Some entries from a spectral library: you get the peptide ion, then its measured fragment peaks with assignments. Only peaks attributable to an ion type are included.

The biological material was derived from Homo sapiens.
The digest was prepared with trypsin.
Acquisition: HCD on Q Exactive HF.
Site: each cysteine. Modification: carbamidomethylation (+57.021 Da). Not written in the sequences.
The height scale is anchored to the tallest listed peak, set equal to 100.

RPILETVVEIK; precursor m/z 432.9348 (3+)
102.0553 42 E immonium
129.1024 65 y1-H2O
130.0865 37 y1-NH3
147.1125 75 y1
173.1281 47 TV-CO internal
175.1193 49 b3-H2O 2+
183.1120 11 TV-H2O internal
201.1238 37 TV internal
229.1192 32 VE internal
243.1326 12 LE internal
254.1604 24 b2
260.1964 86 y2
328.1866 11 VVE internal
339.2507 12 a3
349.2347 11 b3-H2O
367.2452 100 b3
371.2283 27 y3-H2O
389.2388 23 y3
429.2343 15 ETVV internal
452.3327 24 a4
480.3293 81 b4
488.3075 86 y4
581.3729 15 a5
587.3739 29 y5
609.3716 54 b5
688.4227 35 y6
692.4084 31 b6-H2O
710.4227 32 b6
791.4754 11 b7-H2O
799.4559 12 y7-H2O
817.4662 13 y7
How sure: near certain

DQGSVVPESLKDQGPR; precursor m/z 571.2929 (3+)
101.0715 14 Q immonium
102.0553 15 E immonium
175.1201 26 y1
216.0989 10 a2
226.0827 11 b2-H2O
226.1183 41 GSV-H2O internal
227.0662 19 b2-NH3
244.0933 36 b2
244.1299 40 GSV internal
255.1451 42 y2-NH3
272.1711 16 y2
457.2493 21 y4
563.7964 100 y10 2+
613.3254 20 y11 2+
683.3436 51 b7
734.8873 11 y14 2+
900.4965 31 y8
1029.5383 10 y9
1126.5854 78 y10
How sure: near certain

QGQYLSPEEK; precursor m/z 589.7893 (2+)
101.0713 26 a1
102.0555 10 E immonium
129.1024 100 y1-H2O
130.0863 19 y1-NH3
136.0758 36 Y immonium
147.1128 34 y1
158.0924 6 a2
168.0771 18 b2-H2O
169.0610 12 b2-NH3
186.0877 20 b2
199.1082 5 PE-CO internal
201.1230 6 LS internal
227.1020 11 PE internal
258.1448 25 y2-H2O
276.1554 28 y2
296.1324 10 b3-H2O
297.1190 75 b3-NH3
314.1453 15 b3
356.1445 8 PEE internal
387.1852 7 y3-H2O
405.1975 6 y3
459.2007 5 b4-H2O
460.1823 18 b4-NH3
502.2505 60 y4
571.2770 9 y5-H2O
580.7820 30 parent-H2O 2+
702.3683 28 y6
865.4300 25 y7
885.4105 6 b8-H2O
1050.5055 8 y9
How sure: near certain

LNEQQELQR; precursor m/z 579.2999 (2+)
101.0715 25 Q immonium
102.0554 24 E immonium
175.1189 100 y1
200.1392 36 a2
211.1083 31 b2-NH3
228.1338 61 b2
303.1781 33 y2
357.1764 19 b3
416.2601 36 y3
545.3038 38 y4
673.3627 65 y5
801.4274 42 y6
930.4658 73 y7
1044.5090 30 y8
How sure: near certain

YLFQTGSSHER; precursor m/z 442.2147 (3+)
101.0713 9 Q immonium
102.0553 8 E immonium
110.0716 15 H immonium
120.0809 77 F immonium
136.0757 100 Y immonium
175.1189 27 y1
249.1596 34 a2
277.1547 5 b2
304.1617 6 y2
672.3015 10 y6
773.3528 25 y7
How sure: near certain